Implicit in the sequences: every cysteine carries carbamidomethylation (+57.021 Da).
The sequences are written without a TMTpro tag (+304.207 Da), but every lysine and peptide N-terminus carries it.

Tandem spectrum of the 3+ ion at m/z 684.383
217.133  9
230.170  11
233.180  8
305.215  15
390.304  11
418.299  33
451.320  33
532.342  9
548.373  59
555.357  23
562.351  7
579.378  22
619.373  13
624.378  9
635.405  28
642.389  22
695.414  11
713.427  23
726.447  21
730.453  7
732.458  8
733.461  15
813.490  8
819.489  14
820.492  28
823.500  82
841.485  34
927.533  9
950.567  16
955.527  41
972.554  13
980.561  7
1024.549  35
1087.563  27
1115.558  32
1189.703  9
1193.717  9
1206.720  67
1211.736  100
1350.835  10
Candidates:
  LHSAQNCLPFQK - confident, 99%
Modified residues: only the fixed ones
Theoretical neutral mass: 2050.1279 Da
Share of listed intensity explained: 49%
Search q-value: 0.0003
Source protein: Phosphoinositide 3-kinase regulatory subunit 4 (Pik3r4, P0C0R5)
Residues: 78-89
Taxon: Rattus norvegicus
Neutral mass: 2050.127 Da
Assignments: 823.500 [y4] | 955.527 [b6] | 841.485 [b5] | 451.320 [y1] | 418.299 [b1] | 1115.558 [b7] | 1087.563 [a7] | 713.427 [b4] | 555.357 [b2] | 642.389 [b3] | 579.378 [y2] | 726.447 [y3] | 305.215 [intact tag] | 695.414 [b4-H2O] | 390.304 [a1] | 624.378 [b3-H2O] | 927.533 [a6] | 813.490 [a5] | 562.351 [y2-NH3]
Probably mixed in: INSLSPK [z=2] - 532.342 [b2] | 548.373 [y2] | 619.373 [b3] | 635.405 [y3] | 732.458 [b4] | 819.489 [b5]

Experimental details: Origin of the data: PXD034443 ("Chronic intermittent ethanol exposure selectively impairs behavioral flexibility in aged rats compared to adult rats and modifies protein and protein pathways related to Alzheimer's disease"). Sample: Rattus norvegicus. The sample: material: hippocampus; time: young adult (8 weeks old at start); tmt mix: ethanol gavage and water gavage rats; fraction: 15. Protease for the digest: trypsin. Measurements were performed with Q Exactive HF as the instrument.